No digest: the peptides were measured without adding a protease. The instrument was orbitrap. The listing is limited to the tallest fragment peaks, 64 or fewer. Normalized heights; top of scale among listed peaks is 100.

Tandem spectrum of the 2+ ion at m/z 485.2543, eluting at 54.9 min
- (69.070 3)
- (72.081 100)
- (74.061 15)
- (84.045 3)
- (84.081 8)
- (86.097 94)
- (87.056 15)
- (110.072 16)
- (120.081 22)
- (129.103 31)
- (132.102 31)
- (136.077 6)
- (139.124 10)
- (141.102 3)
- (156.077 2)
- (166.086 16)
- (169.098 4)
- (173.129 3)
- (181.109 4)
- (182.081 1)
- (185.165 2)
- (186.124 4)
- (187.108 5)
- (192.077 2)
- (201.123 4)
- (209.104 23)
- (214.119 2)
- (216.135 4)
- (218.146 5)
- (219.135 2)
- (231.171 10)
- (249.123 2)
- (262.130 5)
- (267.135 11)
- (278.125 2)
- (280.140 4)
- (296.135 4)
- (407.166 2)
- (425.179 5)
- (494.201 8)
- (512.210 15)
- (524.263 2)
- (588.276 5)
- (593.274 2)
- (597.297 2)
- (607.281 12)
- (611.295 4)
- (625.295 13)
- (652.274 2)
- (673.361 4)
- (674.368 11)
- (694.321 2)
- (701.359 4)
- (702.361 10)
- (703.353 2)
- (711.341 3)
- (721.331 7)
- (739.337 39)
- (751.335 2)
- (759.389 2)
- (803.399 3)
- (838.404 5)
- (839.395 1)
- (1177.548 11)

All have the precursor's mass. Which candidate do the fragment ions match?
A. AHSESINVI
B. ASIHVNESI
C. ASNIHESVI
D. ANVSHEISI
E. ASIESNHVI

A.

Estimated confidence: 99%
Matched peaks: 72.081: V immonium, 84.045: E-H2O immonium, 86.097: L/I immonium, 87.056: N immonium, 110.072: H immonium, 132.102: y(1), 173.129: internal-SI-CO, 181.109: a(2), 186.124: internal-NV-CO, 201.123: internal-SI, 209.104: b(2), 214.119: internal-NV, 231.171: y(2), 278.125: b(3)-H2O, 296.135: b(3), 407.166: b(4)-H2O, 425.179: b(4), 494.201: b(5)-H2O, 512.210: b(5), 597.297: a(6), 607.281: b(6)-H2O, 625.295: b(6), 674.368: y(6), 711.341: a(7), 721.331: b(7)-H2O, 739.337: b(7), 838.404: b(8)